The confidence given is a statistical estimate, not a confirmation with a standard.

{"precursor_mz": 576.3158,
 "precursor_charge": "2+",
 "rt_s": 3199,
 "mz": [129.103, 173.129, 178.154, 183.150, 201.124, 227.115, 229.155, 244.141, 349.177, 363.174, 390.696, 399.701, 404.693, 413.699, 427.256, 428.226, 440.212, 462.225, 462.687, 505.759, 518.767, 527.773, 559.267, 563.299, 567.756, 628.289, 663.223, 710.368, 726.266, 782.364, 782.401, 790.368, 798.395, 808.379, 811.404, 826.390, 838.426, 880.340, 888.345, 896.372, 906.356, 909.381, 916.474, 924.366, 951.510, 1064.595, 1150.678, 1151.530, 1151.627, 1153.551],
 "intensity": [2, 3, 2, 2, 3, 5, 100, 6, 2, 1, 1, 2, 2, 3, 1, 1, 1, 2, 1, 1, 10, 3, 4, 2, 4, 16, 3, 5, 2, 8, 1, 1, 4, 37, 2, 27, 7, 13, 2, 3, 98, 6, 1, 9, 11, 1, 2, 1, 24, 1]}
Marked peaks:
563.299  y4
710.368  y5 +F
838.426  y6 +Q
951.510  y7 +L
1064.595  y8 +L
201.124  b2 +SL
129.103  y1-H2O
173.129  a2
1151.627  precursor
Rank 1: SLLQFMREK (prob. 0.90)
Formula: C51H86N14O14S; Theoretical neutral mass: 1150.6169 Da; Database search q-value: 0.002; Species: Homo sapiens; Order not shown by the fragments: M6-K9

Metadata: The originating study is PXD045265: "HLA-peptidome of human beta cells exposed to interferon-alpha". The sample analysed here came from Homo sapiens. Immunopeptidomics of the human ECN90 beta-cell line, resting or exposed to interferon-alpha, to see how the cytokine changes the HLA class I peptide repertoire. Only interferon-alpha-treated runs are present in this subset, with biological replicates split into odd and even HPLC fractions. Digestion: none; peptides measured without protease treatment. Data acquired on Q Exactive HF.